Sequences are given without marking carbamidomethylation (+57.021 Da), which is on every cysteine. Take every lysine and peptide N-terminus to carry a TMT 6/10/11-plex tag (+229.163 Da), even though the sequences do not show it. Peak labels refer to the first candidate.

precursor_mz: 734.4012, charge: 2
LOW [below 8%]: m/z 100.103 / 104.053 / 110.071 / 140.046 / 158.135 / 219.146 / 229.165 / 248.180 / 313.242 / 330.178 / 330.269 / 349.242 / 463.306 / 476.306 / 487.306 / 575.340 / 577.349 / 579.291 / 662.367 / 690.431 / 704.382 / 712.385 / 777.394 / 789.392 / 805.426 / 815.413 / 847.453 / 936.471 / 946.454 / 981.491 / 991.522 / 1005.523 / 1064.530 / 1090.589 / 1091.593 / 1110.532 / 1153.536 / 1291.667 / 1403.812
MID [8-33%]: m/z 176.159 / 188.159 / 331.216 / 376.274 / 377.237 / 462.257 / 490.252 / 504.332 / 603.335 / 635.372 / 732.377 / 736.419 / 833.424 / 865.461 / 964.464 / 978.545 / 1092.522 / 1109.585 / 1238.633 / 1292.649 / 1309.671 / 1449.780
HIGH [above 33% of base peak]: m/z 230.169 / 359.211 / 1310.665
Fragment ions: y1+ (376.274) | y2+ (504.332) | y3+ (635.372) | y4+ (736.419) | y5+ (865.461) | y6+ (978.545) | y7+ (1109.585) | b1+ (359.211) | b2+ (490.252) | b3+ (603.335) | b4+ (732.377) | b5+ (833.424) | b6+ (964.464) | b7+ (1092.522) | y2-NH3+ (487.306) | y5-H2O+ (847.453) | b5-H2O+ (815.413) | b6-H2O+ (946.454) | a1+ (331.216) | a2+ (462.257) | a3+ (575.340) | a4+ (704.382) | a5+ (805.426) | a6+ (936.471) | a7+ (1064.530) | imm. M (104.053) | intact tag (230.169)
Candidate peptides:
1) EMLETMQK	99%
Chemical formula: C57[13C]8H112N12[15N]2O19S2 | Calculated mass: 1466.7879 Da | Bonds covered: 7 of 7 | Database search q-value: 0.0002 | Protein match: Laminin subunit gamma-1 (NEMVEDRAFT_v1g119462, A7SIF3) | Protein's organism: Nematostella vectensis | Observed mass: 1466.788 Da | Order not fixed by the main ion series: none

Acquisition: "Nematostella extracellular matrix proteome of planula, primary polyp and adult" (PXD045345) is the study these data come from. Species of origin: Nematostella vectensis. Sample conditions: material: decellularized mesoglea (extracellular matrix). Digestion enzyme: trypsin. Which instrument? Q Exactive.